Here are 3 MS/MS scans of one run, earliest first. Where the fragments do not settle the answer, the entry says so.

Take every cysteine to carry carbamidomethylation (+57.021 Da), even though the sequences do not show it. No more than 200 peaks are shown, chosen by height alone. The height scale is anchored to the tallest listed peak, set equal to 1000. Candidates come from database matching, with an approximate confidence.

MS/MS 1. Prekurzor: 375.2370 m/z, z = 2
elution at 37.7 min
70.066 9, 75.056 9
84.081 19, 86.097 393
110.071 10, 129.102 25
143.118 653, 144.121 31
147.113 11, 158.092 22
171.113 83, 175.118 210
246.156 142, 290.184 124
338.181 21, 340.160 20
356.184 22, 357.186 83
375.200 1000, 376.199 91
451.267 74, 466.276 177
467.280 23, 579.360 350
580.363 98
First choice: unassigned

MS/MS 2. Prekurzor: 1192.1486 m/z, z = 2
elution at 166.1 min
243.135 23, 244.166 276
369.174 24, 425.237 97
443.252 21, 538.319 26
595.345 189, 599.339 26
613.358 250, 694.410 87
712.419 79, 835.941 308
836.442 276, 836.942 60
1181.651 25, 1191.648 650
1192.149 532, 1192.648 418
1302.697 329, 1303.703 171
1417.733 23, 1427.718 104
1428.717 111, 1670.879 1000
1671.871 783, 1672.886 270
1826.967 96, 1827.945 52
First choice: unknown
Part of the spectrum fits: EIVTLGVPGVDPNKAVGTYVEPK (2+, m/z 1191.65): b2 243.135, y2 244.166, b4 443.252, b6 613.358, b7 712.419, y12 1302.697, y13 1417.733, y16 1670.879, y18 1826.967

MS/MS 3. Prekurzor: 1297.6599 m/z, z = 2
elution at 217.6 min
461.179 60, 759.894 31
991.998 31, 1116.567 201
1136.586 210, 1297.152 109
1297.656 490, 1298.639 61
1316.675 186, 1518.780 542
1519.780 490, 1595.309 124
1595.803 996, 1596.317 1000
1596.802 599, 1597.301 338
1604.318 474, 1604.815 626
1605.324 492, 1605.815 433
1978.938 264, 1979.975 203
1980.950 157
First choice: no reliable match

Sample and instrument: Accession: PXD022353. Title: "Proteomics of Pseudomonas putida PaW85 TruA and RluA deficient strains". Sample origin: Pseudomonas putida KT2440. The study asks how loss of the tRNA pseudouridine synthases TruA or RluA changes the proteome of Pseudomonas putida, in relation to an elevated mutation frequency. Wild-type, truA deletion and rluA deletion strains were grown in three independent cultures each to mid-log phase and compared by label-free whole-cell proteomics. Conditions of this sample: strain: PaW85 (KT2440 isogenic); material: whole cells; genotype: wild type; medium: M9 glucose + casamino acids; time: mid-log phase. Digestion of the proteins employed trypsin. The peptides were measured on LTQ Orbitrap XL.